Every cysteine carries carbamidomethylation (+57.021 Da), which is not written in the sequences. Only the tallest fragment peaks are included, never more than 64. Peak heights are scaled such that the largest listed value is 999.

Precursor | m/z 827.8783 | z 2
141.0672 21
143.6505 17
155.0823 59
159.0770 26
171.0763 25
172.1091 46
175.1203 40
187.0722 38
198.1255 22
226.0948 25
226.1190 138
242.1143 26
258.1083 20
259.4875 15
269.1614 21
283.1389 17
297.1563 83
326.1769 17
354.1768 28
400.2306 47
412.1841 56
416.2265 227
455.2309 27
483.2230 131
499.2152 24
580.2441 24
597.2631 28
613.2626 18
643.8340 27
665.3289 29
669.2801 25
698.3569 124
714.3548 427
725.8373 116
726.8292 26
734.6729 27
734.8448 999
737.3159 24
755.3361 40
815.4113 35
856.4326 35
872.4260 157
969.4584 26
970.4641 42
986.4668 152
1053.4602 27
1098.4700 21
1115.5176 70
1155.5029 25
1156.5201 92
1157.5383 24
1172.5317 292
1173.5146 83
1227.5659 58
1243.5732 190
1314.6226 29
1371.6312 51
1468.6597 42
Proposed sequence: GEPGAAGENGTP(ox)GQP(ox)GAR
Probability: 70%
Competing matches: n/a
Observed mass: 1653.742 Da
Annotated peaks:
internal-PG 155.08
a2 159.08
internal-P(ox)G 171.08
y1 175.12
b2 187.07
internal-PGA 226.12
internal-QP(ox) 242.11
internal-AGE 258.11
internal-PGAA 297.16
internal-PGAAG 354.18
b5 412.18
y4 416.23
b6 483.22
b8 669.28
y7 714.35
y16-H2O²⁺ 725.84
y16²⁺ 734.84
y8 815.41
y9 872.43
y10 986.47
y11 1115.52
y12-NH3 1155.50
y12 1172.53
y13 1243.57
y14 1314.62
y15 1371.63

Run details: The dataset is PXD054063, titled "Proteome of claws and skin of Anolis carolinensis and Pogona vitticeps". The study covers Anolis carolinensis and Pogona vitticeps. Conditions of this sample: material: back skin. Proteins were proteolysed with trypsin. Acquired on Orbitrap Exploris 480 with HCD.